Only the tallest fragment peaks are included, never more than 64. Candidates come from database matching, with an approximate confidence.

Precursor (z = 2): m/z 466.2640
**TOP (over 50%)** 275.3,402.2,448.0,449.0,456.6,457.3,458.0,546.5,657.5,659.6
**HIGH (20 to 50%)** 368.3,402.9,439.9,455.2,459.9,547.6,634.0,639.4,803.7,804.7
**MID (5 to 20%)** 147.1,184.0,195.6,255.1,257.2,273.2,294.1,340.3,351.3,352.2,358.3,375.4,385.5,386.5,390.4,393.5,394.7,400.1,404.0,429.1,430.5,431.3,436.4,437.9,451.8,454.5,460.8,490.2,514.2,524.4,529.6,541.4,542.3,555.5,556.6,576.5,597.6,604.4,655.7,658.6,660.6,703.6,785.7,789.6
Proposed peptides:
* GAGSIGVDKK | 0.99
Monoisotopic mass: 930.5134 Da
Precursor error: +0.0 ppm
Matched intensity: 44%
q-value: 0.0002
Observed mass: 930.513 Da
Stretches of unproven order: G3-S4, G6-V7
Annotated peaks: 273.2 = b4 | 275.3 = y2 | 358.3 = a5 | 368.3 = b5-H2O | 386.5 = b5 | 390.4 = y3 | 393.5 = b9++ or y8-H2O++ | 437.9 = y9++ | 457.3 = p-H2O++ | 524.4 = b7-H2O | 546.5 = y5 | 547.6 = y5 iso1 | 639.4 = b8-H2O | 657.5 = b8 | 658.6 = b8 iso1 | 659.6 = y6 | 660.6 = y6 iso1 | 785.7 = b9 or y8-H2O | 803.7 = y8 | 804.7 = y8 iso1

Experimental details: The sample analysed here came from Selaginella moellendorffii. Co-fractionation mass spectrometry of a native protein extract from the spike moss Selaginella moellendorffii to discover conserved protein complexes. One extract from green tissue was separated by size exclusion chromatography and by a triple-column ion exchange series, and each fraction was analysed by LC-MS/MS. Sample conditions: run type: fraction series; material: green tissue; extract: native protein extract, size exclusion chromatography; fraction: SEC fraction 20. The protease used was trypsin. MS/MS acquired on Orbitrap Fusion Lumos. Fragment masses are of low resolution, good to about 0.5 m/z.